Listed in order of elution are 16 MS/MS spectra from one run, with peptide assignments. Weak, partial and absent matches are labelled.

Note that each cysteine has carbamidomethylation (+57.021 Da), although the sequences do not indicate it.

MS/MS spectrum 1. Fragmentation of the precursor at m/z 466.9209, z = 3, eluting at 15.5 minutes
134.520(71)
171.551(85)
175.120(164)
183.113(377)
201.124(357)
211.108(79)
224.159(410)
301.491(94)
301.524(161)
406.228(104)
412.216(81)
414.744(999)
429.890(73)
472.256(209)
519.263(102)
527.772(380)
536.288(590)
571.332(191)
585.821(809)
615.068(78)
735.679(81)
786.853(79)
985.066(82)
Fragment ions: no assignments
Match: unknown

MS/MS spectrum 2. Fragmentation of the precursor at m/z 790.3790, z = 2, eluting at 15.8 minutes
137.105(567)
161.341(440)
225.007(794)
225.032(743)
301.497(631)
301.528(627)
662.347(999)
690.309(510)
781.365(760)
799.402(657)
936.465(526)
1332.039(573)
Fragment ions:
- y_8, 662.35
- y_15(2+), 690.31
- precursor-H2O(2+), 781.37
- y_9, 799.40
- y_10, 936.47
Match: LSAAADDHHGASATGAK
Certainty: probable, 90%
Close rivals: none close

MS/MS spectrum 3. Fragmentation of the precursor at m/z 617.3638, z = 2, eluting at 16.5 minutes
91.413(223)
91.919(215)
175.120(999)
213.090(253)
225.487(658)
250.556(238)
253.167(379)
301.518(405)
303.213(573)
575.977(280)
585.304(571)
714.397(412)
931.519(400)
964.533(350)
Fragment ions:
- y_1, 175.12
- b_2-NH3, 253.17
- y_2, 303.21
- y_6, 714.40
- b_8, 931.52
- y_8, 964.53
Match: LRHIPNAEKR
Certainty: probable, 90%
Close rivals: none close

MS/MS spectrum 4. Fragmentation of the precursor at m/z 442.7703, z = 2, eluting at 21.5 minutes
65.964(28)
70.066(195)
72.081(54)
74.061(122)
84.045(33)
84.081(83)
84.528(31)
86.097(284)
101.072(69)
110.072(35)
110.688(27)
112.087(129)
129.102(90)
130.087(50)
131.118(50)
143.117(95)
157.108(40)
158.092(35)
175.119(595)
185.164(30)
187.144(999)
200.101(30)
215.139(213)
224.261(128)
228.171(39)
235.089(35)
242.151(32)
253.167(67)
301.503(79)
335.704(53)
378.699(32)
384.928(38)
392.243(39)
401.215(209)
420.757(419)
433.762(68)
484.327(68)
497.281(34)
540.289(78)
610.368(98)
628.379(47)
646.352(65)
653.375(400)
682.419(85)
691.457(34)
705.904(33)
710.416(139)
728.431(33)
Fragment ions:
- immonium P, 70.07
- a_1, 74.06
- immonium E-H2O, 84.05
- immonium L/I, 86.10
- immonium R-NH3, 112.09
- y_1-H2O, 157.11
- y_1-NH3, 158.09
- y_1, 175.12
- a_2, 187.14
- b_2, 215.14
- y_5(2+), 335.70
- y_6(2+), 392.24
- y_3, 401.22
- precursor-H2O(2+), 433.76
- b_4, 484.33
- y_4-NH3, 540.29
- y_5-NH3, 653.38
- b_6, 710.42
Match: TILRPER
Certainty: uncertain, 40%
Close rivals: TLLRPER - outside chance, 5%; none of these - uncertain, 55%
The I/L forms fit the peaks equally well.

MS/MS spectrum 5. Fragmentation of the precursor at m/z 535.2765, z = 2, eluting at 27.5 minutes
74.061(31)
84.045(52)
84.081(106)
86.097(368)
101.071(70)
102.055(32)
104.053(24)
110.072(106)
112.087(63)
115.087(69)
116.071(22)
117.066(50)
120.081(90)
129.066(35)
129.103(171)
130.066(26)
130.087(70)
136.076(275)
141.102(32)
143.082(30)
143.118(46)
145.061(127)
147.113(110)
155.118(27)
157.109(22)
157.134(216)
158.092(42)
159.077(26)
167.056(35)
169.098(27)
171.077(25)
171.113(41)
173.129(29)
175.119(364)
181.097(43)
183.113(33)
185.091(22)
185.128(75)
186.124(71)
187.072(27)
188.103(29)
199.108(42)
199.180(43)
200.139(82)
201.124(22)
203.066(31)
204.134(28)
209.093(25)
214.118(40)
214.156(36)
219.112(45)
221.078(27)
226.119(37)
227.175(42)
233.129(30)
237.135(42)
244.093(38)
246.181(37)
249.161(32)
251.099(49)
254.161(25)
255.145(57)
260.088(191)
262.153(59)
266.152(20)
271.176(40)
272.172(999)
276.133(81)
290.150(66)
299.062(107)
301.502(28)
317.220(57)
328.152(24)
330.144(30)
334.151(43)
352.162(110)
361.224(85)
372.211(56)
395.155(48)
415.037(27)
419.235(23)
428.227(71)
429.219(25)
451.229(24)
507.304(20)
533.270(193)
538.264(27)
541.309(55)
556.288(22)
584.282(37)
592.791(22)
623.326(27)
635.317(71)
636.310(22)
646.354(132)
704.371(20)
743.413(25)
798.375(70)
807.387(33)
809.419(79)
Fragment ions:
- immonium H, 110.07
- immonium R-NH3, 112.09
- immonium Y, 136.08
- y_1-H2O, 157.11
- y_1-NH3, 158.09
- y_1, 175.12
- a_2, 233.13
- y_2-H2O, 254.16
- y_2-NH3, 255.15
- y_2, 272.17
- b_3-H2O, 330.14
- internal HVD, 352.16
- b_4-H2O, 429.22
- internal VHVD, 451.23
- a_5, 556.29
- b_5, 584.28
- y_5, 623.33
- internal PSVHVD, 635.32
- b_7, 798.38
- y_7, 809.42
Match: YPSVHVDPR
Certainty: secure, 99%
Close rivals: none close

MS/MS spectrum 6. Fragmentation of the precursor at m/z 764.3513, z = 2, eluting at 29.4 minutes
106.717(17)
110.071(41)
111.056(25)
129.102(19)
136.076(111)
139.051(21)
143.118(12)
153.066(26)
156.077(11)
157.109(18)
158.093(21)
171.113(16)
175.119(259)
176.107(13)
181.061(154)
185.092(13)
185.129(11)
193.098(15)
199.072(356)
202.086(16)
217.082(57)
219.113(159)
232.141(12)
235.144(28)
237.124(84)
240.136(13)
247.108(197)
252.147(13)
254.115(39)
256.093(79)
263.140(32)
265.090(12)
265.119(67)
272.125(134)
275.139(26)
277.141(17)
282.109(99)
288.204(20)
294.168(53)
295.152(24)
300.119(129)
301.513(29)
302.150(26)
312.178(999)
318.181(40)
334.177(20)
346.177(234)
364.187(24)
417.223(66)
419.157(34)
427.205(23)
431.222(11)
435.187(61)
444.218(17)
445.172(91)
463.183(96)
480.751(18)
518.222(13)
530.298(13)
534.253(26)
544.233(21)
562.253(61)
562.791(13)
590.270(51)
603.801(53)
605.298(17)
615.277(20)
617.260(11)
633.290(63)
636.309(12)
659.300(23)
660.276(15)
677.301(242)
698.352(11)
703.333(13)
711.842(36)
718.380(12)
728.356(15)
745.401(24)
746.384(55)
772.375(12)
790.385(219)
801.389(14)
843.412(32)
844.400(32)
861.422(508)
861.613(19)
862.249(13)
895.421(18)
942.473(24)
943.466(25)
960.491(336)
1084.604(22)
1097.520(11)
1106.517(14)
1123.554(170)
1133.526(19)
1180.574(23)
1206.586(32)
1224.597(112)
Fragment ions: no assignments
Match: unknown

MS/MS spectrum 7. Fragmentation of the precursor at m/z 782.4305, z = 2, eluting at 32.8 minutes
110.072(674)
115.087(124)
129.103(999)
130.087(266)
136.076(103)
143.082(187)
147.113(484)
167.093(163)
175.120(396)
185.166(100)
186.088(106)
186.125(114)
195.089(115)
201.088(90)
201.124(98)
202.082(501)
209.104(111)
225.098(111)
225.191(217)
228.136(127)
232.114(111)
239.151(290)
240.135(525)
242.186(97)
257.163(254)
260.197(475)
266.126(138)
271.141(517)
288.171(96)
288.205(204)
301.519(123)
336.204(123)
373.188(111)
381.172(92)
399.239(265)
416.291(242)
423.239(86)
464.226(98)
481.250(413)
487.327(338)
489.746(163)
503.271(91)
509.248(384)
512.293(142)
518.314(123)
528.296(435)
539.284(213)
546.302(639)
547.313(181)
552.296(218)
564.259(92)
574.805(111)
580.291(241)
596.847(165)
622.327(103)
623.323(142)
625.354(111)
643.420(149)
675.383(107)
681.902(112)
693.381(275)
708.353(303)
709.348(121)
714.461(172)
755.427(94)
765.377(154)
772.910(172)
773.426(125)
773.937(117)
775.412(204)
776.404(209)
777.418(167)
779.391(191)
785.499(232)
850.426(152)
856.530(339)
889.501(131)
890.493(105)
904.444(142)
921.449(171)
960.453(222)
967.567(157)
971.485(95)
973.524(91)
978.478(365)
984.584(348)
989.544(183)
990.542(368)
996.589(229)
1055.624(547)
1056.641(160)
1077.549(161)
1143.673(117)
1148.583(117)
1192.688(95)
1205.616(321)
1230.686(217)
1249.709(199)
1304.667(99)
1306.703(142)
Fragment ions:
- immonium H, 110.07
- internal AA-CO, 115.09
- y_1-H2O, 129.10
- y_1-NH3, 130.09
- internal AA, 143.08
- y_1, 147.11
- internal GH-CO, 167.09
- internal GH, 195.09
- b_2, 202.08
- internal HA, 209.10
- internal NI, 228.14
- y_2-H2O, 242.19
- y_2, 260.20
- internal GHA, 266.13
- internal AQA, 271.14
- y_4, 416.29
- y_5, 487.33
- b_11(2+), 489.75
- b_5, 509.25
- b_12(2+), 539.28
- a_6, 552.30
- b_13(2+), 574.81
- b_6, 580.29
- y_13(2+), 596.85
- y_14(2+), 625.35
- y_7, 643.42
- y_15(2+), 681.90
- b_7, 708.35
- y_8, 714.46
- precursor-H2O(2+), 773.43
- precursor-NH3(2+), 773.94
- b_8, 779.39
- y_9, 785.50
- b_9, 850.43
- y_10, 856.53
- b_10-NH3, 904.44
- b_10, 921.45
- b_11-H2O, 960.45
- y_11-NH3, 967.57
- b_11, 978.48
- y_11, 984.58
- y_12, 1055.62
- b_12, 1077.55
- b_13, 1148.58
- y_13, 1192.69
- b_14, 1205.62
- y_14, 1249.71
- b_15, 1304.67
Match: SNIGHAQAAAGVAGVIK
Certainty: probable, 90%
Close rivals: none close

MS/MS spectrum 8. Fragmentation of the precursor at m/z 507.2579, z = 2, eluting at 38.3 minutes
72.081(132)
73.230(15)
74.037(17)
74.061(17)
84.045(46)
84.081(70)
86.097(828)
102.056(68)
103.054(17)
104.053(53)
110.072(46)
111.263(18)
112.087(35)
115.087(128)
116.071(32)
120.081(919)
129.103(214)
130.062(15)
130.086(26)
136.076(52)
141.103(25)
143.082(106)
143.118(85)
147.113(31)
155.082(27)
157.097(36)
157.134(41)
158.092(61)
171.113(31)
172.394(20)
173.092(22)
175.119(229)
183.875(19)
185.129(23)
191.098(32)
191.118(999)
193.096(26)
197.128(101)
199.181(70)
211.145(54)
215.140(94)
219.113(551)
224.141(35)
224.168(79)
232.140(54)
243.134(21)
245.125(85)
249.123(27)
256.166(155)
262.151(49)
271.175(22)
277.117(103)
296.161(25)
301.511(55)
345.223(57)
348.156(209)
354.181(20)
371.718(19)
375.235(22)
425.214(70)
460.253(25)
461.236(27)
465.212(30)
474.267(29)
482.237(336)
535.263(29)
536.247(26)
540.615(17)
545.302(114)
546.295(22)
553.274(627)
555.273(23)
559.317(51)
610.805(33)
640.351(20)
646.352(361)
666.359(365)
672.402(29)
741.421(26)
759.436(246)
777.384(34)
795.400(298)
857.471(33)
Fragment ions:
- immonium E-H2O, 84.05
- immonium L/I, 86.10
- immonium E, 102.06
- immonium R-NH3, 112.09
- immonium F, 120.08
- immonium Y, 136.08
- internal IA-CO, 157.13
- y_1-NH3, 158.09
- y_1, 175.12
- internal IA, 185.13
- a_2, 191.12
- internal EI-CO, 215.14
- b_2, 219.11
- internal EI, 243.13
- y_2-NH3, 245.13
- internal FE-CO, 249.12
- y_2, 262.15
- internal FE, 277.12
- b_3, 348.16
- y_3, 425.21
- b_4, 461.24
- y_4-NH3, 465.21
- y_4, 482.24
- y_5-H2O, 535.26
- y_5-NH3, 536.25
- y_5, 553.27
- y_6, 666.36
- y_7-H2O, 777.38
- y_7, 795.40
Match: AFEIAGYSR
Certainty: secure, 99%
Close rivals: none close
Likely co-fragmented peptide: AAILTAEGIR (2+, m/z 507.80): b_2 143.08, b_3 256.17, y_3 345.22, y_4 474.27, y_5 545.30, y_6 646.35, y_7 759.44

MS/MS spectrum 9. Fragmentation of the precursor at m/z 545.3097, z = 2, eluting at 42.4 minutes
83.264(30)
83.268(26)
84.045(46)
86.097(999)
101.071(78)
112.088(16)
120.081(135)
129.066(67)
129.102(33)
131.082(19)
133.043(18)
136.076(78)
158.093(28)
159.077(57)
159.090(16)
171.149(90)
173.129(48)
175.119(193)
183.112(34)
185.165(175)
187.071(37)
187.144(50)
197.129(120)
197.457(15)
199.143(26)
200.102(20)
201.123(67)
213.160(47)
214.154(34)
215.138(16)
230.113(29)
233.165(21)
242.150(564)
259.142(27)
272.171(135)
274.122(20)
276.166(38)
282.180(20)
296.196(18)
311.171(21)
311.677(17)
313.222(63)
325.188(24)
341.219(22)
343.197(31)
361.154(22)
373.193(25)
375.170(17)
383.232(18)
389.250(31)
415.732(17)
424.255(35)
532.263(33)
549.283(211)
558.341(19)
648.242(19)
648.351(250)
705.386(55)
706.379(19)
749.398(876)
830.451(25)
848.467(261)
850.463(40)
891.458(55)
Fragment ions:
- immonium L/I, 86.10
- a_2, 101.07
- immonium R-NH3, 112.09
- b_2, 129.07
- immonium C(cam), 133.04
- y_1-NH3, 158.09
- internal VT-CO, 173.13
- y_1, 175.12
- internal VT-H2O, 183.11
- internal LV-CO, 185.17
- internal LT-CO, 187.14
- internal LT-H2O, 197.13
- internal VT, 201.12
- internal LV, 213.16
- a_3, 214.15
- internal LT, 215.14
- b_3, 242.15
- y_2-NH3, 259.14
- internal CL, 274.12
- y_2, 276.17
- a_4, 313.22
- b_4, 341.22
- internal TVC, 361.15
- internal VCL, 373.19
- internal CLT, 375.17
- y_3, 389.25
- y_7-H2O(2+), 415.73
- b_5-H2O, 424.26
- y_4, 549.28
- y_5, 648.35
- y_6, 749.40
- y_7-H2O, 830.45
- y_7, 848.47
Match: GALVTVCLTR
Certainty: secure, 99%
Close rivals: none close

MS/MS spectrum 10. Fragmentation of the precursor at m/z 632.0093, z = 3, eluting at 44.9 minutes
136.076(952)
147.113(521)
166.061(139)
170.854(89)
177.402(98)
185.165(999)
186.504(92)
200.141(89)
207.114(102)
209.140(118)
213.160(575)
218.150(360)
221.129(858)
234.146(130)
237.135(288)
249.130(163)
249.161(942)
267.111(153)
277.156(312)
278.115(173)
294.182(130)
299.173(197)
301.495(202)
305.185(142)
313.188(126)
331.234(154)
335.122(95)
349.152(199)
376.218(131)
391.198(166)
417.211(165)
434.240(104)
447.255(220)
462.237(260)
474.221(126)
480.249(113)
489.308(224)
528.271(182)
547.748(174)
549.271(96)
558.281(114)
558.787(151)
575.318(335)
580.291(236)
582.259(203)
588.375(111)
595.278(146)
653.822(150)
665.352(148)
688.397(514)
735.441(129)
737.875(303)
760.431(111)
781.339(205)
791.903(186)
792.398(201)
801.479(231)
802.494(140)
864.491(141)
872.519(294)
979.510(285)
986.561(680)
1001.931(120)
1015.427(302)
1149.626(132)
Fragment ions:
- y_1, 147.11
- a_2, 185.17
- y_2-H2O, 200.14
- b_2, 213.16
- y_2, 218.15
- y_3, 331.23
- y_5, 489.31
- y_14(3+), 528.27
- y_10(2+), 558.79
- b_10(2+), 580.29
- y_6, 588.38
- b_11(2+), 653.82
- y_7, 735.44
- b_13-H2O(2+), 737.88
- b_7-H2O, 760.43
- y_14(2+), 791.90
- y_14(2+) M+1, 792.40
- y_8, 864.49
- y_9, 979.51
Match: VLVHESIHDEFVSALAK
Certainty: secure, 99%
Close rivals: none close
Likely co-fragmented peptide: IYNALLQAAASK (2+, m/z 631.86): y_2 234.15, b_2 277.16, y_3 305.19, y_4 376.22, b_3 391.20, y_5 447.26, b_4 462.24, b_5 575.32, y_7 688.40, y_8 801.48, y_9 872.52, y_10 986.56, y_11 1149.63

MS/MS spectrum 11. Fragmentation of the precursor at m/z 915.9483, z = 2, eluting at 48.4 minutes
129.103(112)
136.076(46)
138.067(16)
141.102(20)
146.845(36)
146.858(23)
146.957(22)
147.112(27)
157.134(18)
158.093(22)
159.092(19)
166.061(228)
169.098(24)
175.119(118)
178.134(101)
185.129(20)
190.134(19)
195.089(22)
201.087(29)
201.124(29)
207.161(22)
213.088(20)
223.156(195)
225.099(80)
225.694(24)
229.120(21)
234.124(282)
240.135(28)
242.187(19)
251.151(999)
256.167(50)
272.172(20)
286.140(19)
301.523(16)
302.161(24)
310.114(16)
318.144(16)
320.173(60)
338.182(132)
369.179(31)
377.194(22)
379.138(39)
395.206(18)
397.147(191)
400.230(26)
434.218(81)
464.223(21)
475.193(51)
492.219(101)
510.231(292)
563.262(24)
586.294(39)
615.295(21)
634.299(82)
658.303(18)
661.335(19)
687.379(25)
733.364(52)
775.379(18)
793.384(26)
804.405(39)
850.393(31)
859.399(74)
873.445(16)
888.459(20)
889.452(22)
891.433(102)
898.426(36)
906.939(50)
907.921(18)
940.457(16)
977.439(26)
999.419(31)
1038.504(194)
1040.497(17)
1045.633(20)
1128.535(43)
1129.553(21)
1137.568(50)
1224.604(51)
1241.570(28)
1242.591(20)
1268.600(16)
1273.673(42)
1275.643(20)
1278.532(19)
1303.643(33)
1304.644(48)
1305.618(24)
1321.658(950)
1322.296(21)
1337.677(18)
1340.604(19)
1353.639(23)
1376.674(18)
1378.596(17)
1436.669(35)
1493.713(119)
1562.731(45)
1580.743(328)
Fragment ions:
- y_1-NH3, 158.09
- y_1, 175.12
- internal AE, 201.09
- internal DP, 213.09
- a_2, 223.16
- internal HS, 225.10
- b_2, 251.15
- b_3-H2O, 320.17
- b_3, 338.18
- b_4-H2O, 377.19
- b_4, 395.21
- internal HSGD, 397.15
- y_3, 434.22
- b_5-H2O, 492.22
- b_5, 510.23
- y_4, 563.26
- y_5, 634.30
- y_12(2+), 661.34
- y_6, 733.36
- b_8-H2O, 775.38
- b_8, 793.38
- y_7, 804.41
- y_16-H2O(2+), 850.39
- y_16(2+), 859.40
- y_8, 891.43
- precursor-H2O(2+), 906.94
- b_9, 940.46
- y_9, 1038.50
- y_10, 1137.57
- y_11, 1224.60
- y_12-H2O, 1303.64
- y_12-NH3, 1304.64
- y_12, 1321.66
- y_14, 1493.71
- y_15-H2O, 1562.73
- y_15, 1580.74
Match: LHSGDPSVFSAVAEQMR
Certainty: secure, 99%
Close rivals: none close

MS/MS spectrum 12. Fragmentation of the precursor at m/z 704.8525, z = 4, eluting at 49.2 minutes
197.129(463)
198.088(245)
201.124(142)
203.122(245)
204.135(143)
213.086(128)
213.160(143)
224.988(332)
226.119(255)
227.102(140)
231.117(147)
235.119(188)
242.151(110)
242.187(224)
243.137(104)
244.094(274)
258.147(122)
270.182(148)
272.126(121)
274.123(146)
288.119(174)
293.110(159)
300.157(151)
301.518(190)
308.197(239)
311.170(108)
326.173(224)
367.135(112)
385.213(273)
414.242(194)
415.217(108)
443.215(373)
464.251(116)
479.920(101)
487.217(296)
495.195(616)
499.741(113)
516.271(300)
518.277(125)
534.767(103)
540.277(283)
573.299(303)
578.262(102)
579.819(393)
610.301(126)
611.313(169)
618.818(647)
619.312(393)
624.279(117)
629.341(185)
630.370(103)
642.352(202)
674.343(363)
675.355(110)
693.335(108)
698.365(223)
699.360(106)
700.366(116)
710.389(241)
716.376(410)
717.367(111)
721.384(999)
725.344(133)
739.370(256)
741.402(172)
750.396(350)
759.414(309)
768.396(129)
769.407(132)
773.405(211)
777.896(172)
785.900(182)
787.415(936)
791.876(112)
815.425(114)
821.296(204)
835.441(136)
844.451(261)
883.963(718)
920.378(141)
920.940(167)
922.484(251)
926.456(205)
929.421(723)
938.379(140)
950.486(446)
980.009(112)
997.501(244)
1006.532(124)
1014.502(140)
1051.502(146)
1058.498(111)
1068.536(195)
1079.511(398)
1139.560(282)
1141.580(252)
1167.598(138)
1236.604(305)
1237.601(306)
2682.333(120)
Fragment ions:
- y_2-H2O, 244.09
- internal TGE, 288.12
- internal GEL, 300.16
- internal LPP, 308.20
- b_3, 385.21
- internal PAHH, 443.22
- y_4, 487.22
- y_11-NH3(2+), 610.30
- y_11(2+), 618.82
- y_5, 624.28
- b_5, 629.34
- y_12(2+), 675.36
- b_6-H2O, 698.37
- b_6-NH3, 699.36
- b_6, 716.38
- b_13-H2O(2+), 725.34
- a_7, 759.41
- y_14(2+), 768.40
- b_7-H2O, 769.41
- b_7, 787.42
- a_8, 922.48
- y_8, 929.42
- b_8, 950.49
- b_9, 1079.51
- y_10, 1139.56
- y_11, 1236.60
- y_11 M+1, 1237.60
Match: RIDMLSAYETTGELPPIPAHHPQQD
Certainty: secure, 99%
Close rivals: none close

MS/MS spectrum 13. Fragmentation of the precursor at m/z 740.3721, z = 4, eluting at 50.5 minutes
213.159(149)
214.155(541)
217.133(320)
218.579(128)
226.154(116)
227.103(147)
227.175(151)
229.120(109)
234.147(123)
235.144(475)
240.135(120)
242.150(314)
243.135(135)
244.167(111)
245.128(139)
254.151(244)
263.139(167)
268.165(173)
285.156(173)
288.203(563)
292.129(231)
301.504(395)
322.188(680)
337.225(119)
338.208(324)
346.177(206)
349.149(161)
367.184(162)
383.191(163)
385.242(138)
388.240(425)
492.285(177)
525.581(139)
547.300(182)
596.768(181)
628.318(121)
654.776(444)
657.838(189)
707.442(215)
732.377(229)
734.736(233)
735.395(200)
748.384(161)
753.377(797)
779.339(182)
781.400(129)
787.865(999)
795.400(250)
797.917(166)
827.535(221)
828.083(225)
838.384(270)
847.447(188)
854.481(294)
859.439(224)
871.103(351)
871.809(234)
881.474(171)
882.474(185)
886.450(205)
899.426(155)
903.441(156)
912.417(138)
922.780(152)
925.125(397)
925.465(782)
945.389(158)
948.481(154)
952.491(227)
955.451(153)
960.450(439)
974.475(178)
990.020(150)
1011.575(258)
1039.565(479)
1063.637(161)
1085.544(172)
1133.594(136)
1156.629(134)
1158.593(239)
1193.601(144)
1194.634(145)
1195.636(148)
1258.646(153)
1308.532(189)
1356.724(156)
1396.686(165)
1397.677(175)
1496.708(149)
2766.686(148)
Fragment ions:
- y_4-H2O(2+), 243.14
- y_6(3+), 245.13
- internal PGV, 254.15
- internal PFT, 346.18
- b_3, 349.15
- y_6(2+), 367.18
- internal PGVE, 383.19
- y_3, 388.24
- y_14(3+), 525.58
- internal YQVR, 547.30
- y_10(2+), 596.77
- b_6, 732.38
- y_14-NH3(2+), 779.34
- y_14(2+), 787.87
- y_22(3+), 828.08
- y_15(2+), 838.38
- y_24(3+), 925.13
- y_24(3+) M+1, 925.47
- y_17(2+), 960.45
- a_9, 1011.58
- b_9, 1039.57
Match: GQYQVRPPLPFTPGVEICGETEDGRR
Certainty: probable, 90%
Close rivals: none close

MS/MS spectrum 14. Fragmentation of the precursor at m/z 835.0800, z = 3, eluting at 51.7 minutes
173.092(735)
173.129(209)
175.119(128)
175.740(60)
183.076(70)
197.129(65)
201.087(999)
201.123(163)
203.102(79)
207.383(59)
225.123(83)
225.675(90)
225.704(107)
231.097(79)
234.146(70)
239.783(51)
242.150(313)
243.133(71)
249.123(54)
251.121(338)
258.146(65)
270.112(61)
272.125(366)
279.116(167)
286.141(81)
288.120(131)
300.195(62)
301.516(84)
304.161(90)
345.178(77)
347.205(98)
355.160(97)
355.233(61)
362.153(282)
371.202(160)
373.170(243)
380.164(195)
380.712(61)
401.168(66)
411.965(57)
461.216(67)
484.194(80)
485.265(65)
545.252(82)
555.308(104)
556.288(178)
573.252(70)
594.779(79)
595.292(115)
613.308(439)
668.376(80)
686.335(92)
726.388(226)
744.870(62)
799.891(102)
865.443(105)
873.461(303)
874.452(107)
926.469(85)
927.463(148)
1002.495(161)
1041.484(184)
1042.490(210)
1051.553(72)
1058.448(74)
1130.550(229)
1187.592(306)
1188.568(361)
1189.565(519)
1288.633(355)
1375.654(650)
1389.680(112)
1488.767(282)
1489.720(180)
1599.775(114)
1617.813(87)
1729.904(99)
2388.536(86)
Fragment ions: no assignments
Match: unidentified

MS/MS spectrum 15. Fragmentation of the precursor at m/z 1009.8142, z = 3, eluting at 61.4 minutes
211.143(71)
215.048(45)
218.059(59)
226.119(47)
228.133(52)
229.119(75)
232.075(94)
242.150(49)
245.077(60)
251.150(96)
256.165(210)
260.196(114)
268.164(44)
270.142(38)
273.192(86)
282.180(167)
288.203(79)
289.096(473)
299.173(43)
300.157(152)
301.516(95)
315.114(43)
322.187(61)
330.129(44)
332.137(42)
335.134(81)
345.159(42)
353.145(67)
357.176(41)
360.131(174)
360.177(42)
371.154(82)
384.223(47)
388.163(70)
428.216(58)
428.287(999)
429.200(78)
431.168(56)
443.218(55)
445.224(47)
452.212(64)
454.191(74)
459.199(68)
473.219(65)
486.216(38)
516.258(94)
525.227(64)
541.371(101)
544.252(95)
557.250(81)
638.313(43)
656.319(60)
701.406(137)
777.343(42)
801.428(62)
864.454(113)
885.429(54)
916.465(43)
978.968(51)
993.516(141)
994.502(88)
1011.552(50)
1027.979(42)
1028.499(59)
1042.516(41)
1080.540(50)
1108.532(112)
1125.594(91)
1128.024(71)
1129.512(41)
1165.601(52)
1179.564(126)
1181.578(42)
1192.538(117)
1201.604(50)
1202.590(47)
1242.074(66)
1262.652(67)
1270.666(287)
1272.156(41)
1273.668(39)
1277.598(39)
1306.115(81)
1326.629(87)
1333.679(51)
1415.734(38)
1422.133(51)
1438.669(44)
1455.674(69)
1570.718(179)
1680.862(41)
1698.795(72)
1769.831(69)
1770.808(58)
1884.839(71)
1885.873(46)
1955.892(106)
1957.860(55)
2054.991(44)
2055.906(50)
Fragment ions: no assignments
Match: unassigned

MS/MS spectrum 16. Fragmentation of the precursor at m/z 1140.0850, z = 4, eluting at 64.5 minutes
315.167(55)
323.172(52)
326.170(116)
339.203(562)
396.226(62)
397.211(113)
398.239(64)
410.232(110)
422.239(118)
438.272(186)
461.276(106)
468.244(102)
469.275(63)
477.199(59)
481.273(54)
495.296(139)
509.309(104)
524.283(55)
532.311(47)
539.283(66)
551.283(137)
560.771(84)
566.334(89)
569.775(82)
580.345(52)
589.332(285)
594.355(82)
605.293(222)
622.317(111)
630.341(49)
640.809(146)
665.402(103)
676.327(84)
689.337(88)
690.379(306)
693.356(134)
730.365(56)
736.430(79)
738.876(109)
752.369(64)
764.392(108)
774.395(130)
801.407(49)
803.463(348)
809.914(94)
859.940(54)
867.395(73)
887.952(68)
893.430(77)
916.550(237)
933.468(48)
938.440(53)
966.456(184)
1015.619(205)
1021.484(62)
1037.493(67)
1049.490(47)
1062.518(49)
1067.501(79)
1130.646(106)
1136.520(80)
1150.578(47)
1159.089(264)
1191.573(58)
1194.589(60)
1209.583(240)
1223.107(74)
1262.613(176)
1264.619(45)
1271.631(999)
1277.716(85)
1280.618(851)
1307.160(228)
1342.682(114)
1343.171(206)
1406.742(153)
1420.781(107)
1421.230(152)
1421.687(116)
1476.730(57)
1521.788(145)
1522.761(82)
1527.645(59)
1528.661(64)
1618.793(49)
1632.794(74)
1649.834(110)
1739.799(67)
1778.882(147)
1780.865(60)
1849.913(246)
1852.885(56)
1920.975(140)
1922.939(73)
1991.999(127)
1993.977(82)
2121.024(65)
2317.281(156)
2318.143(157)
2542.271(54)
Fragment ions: no assignments
Match: no peptide assigned

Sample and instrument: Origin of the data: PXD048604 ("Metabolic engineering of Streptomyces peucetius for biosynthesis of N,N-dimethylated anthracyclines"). Material from Streptomyces peucetius subsp. caesius was analysed. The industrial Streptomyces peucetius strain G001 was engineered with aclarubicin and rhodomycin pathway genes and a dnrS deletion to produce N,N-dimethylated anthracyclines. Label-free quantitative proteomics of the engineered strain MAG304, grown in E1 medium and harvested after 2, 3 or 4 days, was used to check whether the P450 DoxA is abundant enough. Proteolysis: trypsin. Peptides were fragmented with HCD and the spectra were recorded on Q Exactive HF.